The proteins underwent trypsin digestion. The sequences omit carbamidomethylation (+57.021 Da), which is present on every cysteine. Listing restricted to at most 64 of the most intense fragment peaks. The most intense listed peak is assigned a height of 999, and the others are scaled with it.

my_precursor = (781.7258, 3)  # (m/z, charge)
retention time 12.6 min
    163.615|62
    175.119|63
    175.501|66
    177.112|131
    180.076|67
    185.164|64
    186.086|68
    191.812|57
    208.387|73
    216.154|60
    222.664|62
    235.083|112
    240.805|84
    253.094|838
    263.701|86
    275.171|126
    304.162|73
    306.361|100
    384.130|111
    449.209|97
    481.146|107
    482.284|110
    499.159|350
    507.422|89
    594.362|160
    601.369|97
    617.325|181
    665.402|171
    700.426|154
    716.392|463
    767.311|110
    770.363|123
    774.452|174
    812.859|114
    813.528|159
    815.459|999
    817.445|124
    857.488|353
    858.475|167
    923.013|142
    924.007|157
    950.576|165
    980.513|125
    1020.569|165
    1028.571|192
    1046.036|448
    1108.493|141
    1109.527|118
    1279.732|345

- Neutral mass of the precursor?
  2342.156 Da, where the mass equals 3 times (m/z − 1.00728).

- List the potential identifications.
  DHMDMPSLHSLEHLVAEIIR (0.99)

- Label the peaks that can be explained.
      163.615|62 ?
    175.119|63 y(1)
    175.501|66 ?
    177.112|131 ?
    180.076|67 ?
    185.164|64 ?
    186.086|68 ?
    191.812|57 ?
    208.387|73 ?
    216.154|60 ?
    222.664|62 ?
    235.083|112 b(2)-18
    240.805|84 ?
    253.094|838 b(2)
    263.701|86 ?
    275.171|126 ?
    304.162|73 ?
    306.361|100 ?
    384.130|111 b(3)
    449.209|97 ?
    481.146|107 b(4)-18
    482.284|110 ?
    499.159|350 b(4)
    507.422|89 ?
    594.362|160 ?
    601.369|97 y(5)
    617.325|181 ?
    665.402|171 ?
    700.426|154 y(6)
    716.392|463 ?
    767.311|110 ?
    770.363|123 ?
    774.452|174 ?
    812.859|114 ?
    813.528|159 y(7)
    815.459|999 ?
    817.445|124 ?
    857.488|353 y(15)^2+
    858.475|167 ?
    923.013|142 y(16)^2+
    924.007|157 ?
    950.576|165 y(8)
    980.513|125 y(17)^2+
    1020.569|165 ?
    1028.571|192 ?
    1046.036|448 y(18)^2+
    1108.493|141 ?
    1109.527|118 ?
    1279.732|345 y(11)

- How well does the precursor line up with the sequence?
  We calculate m/z 781.7243, so the error is +1.9 ppm.

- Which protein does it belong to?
  S-ribosylhomocysteine lyase (luxS, O24931, Helicobacter pylori), residues 50 to 69.

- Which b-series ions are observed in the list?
  b2, b3 and b4.